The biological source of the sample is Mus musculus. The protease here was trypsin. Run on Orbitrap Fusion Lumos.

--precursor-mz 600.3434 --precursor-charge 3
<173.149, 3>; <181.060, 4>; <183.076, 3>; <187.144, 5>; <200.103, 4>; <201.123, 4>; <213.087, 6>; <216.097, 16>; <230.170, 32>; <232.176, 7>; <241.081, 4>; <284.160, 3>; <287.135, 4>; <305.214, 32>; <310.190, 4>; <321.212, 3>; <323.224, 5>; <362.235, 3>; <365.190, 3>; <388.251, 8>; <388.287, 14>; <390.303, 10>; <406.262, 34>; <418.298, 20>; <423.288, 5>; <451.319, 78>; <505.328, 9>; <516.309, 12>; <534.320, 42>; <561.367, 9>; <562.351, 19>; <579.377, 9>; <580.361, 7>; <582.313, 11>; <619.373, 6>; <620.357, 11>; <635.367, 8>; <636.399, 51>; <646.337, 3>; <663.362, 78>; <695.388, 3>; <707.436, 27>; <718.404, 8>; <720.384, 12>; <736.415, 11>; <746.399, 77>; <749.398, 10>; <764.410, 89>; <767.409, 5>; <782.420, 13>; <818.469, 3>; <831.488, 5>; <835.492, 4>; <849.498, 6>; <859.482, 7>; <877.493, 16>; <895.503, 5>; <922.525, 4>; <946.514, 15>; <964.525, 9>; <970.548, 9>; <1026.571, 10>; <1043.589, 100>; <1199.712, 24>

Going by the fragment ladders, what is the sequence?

The precursor's neutral mass is 1798.008 Da, given m/z 600.3434 and charge 3+.

y ladder (C-terminus first), start = water + proton (19.018):
y1 451.319: +432.301 = K(+304.21)
y2 579.377: +128.058 = Q
y3 636.399: +57.022 = G
y4 707.436: +71.037 = A
y5 835.492: +128.056 = Q
y6 922.525: +87.033 = S
Step from the last y ion to MH+: 876.49 = residues left unassigned

Beginning at a proton (1.007), read the b ions from the N-terminus:
b1 406.262: +405.255 = T with the terminal +304.21
b2 534.320: +128.058 = Q
b3 663.362: +129.042 = E
b4 764.410: +101.048 = T
b5 877.493: +113.083 = L/I
b6 964.525: +87.032 = S

Match: [+304.2071]-TQETLSQAGQK[+304.2071], calculated mass 1798.008 Da. Caveat: nothing in these steps tells L from I.

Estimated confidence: 0.99
Fragment matches:
mz,ion
200.103,QA internal
201.123,LS internal
216.097,SQ internal
287.135,SQA internal
305.214,tag ion
310.190,y3-NH3++
406.262,b1
451.319,y1
516.309,b2-H2O
534.320,b2
561.367,y2-H2O
562.351,y2-NH3
579.377,y2
619.373,y3-NH3
635.367,a3
636.399,y3
646.337,b3-NH3
663.362,b3
707.436,y4
736.415,a4
746.399,b4-H2O
764.410,b4
818.469,y5-NH3
835.492,y5
849.498,a5
859.482,b5-H2O
877.493,b5
922.525,y6
946.514,b6-H2O
964.525,b6